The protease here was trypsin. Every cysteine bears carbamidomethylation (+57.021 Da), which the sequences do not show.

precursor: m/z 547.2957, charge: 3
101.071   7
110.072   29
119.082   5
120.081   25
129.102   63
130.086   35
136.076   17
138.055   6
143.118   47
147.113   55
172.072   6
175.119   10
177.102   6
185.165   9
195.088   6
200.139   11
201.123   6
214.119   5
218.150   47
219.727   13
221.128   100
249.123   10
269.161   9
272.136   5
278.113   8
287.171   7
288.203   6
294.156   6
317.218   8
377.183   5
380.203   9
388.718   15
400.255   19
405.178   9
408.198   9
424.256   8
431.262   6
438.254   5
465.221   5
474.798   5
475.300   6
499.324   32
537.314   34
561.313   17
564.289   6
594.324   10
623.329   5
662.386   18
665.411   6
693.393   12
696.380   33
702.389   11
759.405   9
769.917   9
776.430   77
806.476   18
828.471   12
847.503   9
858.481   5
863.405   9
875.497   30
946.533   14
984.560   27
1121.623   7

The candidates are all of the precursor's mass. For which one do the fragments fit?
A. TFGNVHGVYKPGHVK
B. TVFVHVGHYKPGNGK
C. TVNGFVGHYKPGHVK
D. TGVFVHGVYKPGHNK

A: TFGNVHGVYKPGHVK. Counting the matched b and y ions gives 11 for A, 3 for B, 9 for C and 2 for D.

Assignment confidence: 99%
Assigned peaks:
- immonium H, 110.072
- immonium F, 120.081
- y_1-H2O, 129.102
- y_1-NH3, 130.086
- immonium Y, 136.076
- y_1, 147.113
- a_2, 221.128
- b_2, 249.123
- y_5(2+), 269.161
- int. VHG, 294.156
- int. GNVH, 408.198
- y_5, 537.314
- y_10(2+), 561.313
- y_6, 665.411
- y_13(2+), 696.380
- y_14(2+), 769.917
- y_7, 828.471
- y_9, 984.560
- y_10, 1121.623